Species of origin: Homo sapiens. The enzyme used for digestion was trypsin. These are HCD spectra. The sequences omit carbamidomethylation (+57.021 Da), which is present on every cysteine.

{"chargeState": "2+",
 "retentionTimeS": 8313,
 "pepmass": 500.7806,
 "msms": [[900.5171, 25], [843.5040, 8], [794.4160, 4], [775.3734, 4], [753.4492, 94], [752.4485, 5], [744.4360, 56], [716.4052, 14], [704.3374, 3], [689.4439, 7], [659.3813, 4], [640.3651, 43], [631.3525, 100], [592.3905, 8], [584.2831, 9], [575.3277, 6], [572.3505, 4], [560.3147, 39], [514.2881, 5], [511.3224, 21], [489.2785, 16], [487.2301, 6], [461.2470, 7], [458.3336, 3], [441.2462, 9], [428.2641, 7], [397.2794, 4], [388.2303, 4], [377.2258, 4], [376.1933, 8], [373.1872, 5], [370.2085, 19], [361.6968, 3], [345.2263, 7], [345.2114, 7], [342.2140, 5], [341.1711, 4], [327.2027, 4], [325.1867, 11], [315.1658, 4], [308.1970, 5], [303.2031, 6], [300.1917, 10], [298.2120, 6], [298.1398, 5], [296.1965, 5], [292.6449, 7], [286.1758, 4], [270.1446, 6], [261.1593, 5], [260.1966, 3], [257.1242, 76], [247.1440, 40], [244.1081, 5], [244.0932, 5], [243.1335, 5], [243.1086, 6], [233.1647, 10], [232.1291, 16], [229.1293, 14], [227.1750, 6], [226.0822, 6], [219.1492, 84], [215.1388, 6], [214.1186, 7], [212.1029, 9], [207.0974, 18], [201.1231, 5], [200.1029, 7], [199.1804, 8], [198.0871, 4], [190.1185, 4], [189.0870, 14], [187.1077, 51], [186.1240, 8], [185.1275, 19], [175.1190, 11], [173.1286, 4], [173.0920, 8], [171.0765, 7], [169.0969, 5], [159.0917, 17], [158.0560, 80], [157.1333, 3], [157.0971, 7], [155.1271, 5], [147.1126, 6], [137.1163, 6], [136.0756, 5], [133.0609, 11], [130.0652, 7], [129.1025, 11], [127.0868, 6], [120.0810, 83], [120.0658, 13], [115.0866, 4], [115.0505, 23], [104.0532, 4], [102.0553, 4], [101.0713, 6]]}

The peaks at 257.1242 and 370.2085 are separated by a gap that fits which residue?
Gap of 113.0843 observed, consistent with residue mass 113.0841 for leucine or isoleucine (L/I).

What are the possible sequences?
[+43.0058]-NVIAALNSR
Assignment confidence: 99%
Lower-ranked matches: nothing close

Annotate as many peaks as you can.
y_1 175.1190 | y_3 376.1933 | y_4 489.2785 | y_5 560.3147 | y_6 631.3525 | y_7 744.4360 | y_8 843.5040 | b_1 158.0560 | b_2 257.1242 | b_3 370.2085 | b_4 441.2462 | a_2 229.1293 | a_3 342.2140 | int. LNS 315.1658

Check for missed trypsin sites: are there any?
None.

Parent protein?
ER membrane protein complex subunit 1 (EMC1, Q8N766), residues 61 to 69.

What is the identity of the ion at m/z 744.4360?
m/z 744.4360 = y_7; the last 7 residues (IAALNSR), charge 1+.

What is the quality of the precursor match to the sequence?
The calculated m/z equals 500.7803; accordingly, the error equals +0.5 ppm.